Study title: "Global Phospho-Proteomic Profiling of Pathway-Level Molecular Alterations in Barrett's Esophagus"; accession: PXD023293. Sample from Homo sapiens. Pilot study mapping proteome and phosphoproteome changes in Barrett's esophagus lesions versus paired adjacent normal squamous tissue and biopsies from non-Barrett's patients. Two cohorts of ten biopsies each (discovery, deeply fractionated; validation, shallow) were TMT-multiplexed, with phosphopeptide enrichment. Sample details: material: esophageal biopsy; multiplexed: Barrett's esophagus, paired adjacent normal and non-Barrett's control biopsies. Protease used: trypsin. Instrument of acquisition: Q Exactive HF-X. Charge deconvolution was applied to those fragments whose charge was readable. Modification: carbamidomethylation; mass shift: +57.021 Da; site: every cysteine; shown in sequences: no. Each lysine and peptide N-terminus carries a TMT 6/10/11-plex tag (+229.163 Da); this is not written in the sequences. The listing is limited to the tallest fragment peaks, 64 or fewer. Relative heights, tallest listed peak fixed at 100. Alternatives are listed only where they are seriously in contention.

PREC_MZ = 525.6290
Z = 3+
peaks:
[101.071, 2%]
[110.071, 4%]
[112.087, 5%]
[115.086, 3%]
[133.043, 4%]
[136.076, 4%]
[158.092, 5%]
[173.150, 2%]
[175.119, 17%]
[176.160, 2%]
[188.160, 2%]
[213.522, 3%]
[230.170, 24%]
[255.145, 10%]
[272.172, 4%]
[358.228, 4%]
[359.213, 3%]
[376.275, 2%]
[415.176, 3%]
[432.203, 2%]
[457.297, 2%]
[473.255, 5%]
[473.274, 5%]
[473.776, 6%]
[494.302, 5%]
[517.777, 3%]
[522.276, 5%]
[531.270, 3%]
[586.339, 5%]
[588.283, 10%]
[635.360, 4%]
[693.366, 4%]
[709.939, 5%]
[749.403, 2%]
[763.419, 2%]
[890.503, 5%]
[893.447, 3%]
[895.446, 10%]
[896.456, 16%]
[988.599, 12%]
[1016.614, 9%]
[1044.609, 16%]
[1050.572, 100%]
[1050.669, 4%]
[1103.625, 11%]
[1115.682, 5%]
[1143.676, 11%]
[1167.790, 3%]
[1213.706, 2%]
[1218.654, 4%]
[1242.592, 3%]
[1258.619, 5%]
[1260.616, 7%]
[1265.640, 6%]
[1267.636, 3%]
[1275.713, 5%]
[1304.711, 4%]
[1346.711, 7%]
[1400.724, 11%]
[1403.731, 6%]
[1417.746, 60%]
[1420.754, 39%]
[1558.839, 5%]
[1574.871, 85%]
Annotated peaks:
* 175.119 = y1
* 272.172 = y2
* 432.203 = y3
* 531.270 = y4
* 494.302 = y6 2+
* 358.228 = b1
* 473.255 = b2
* 588.283 = b3
* 473.274 = b4 2+
* 1044.609 = b5
* 1143.676 = b6
* 158.092 = y1-NH3
* 255.145 = y2-NH3
* 415.176 = y3-NH3
* 1016.614 = a5
* 1115.682 = a6
* 1574.871 = precursor
* 101.071 = Imm-Q
* 112.087 = Imm-R-NH3
* 133.043 = Imm-C(cam)
* 230.170 = whole tag
ID: QDDKVVCPR
P(correct): 99%
Chemical formula: C61[13C]8H117N17[15N]2O20S; Theoretical neutral mass: 1573.8652 Da; Precursor mass error: -0.0 ppm; Intensity explained: 37%; Cleavages seen: 8 of 8; From protein: E3 ubiquitin-protein transferase MAEA (MAEA, Q7L5Y9); Position in protein: 372-380; Organism: Homo sapiens; Neutral mass: 1573.865 Da